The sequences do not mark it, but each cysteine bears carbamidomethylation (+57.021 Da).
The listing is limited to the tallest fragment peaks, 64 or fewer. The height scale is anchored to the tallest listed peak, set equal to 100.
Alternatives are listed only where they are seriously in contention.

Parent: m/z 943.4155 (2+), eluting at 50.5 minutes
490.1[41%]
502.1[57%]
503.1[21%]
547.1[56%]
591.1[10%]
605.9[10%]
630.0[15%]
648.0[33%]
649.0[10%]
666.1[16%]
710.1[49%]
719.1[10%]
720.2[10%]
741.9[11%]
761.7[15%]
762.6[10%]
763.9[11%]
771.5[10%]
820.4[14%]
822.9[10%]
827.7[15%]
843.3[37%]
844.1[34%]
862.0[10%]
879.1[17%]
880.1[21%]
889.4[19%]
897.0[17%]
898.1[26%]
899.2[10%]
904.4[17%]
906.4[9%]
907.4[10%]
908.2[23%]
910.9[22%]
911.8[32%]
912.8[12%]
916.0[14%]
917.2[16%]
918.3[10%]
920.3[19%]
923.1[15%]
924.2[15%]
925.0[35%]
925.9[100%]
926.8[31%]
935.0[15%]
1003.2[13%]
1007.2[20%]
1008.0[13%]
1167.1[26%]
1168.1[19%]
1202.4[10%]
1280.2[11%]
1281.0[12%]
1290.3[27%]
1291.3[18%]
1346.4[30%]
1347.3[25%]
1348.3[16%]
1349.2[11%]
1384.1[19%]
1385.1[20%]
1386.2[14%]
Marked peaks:
502.1	y(4)+
763.9	y(6)+
1167.1	y(9)+
1280.2	y(10)+
761.7	y(12)++
843.3	y(13)++
605.9	b(5)+
719.1	b(6)+
862.0	y(7)-NH3+ or b(7)-NH3+
879.1	y(7)+ or b(7)+
1007.2	y(8)+ or b(8)+
503.1	y(4)+ isotope
1168.1	y(9)+ isotope
1281.0	y(10)+ isotope
Assignment: SIYNQLCQDDM(ox)PMVR
Confidence: 98%
Close rivals: -
Modified residues: oxidation on M11
Calculated mass: 1884.8168 Da
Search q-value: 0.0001

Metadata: Digestion was done with trypsin. Fragmentation type: CID. Fragments were measured at unit resolution, so match them within 0.5 m/z.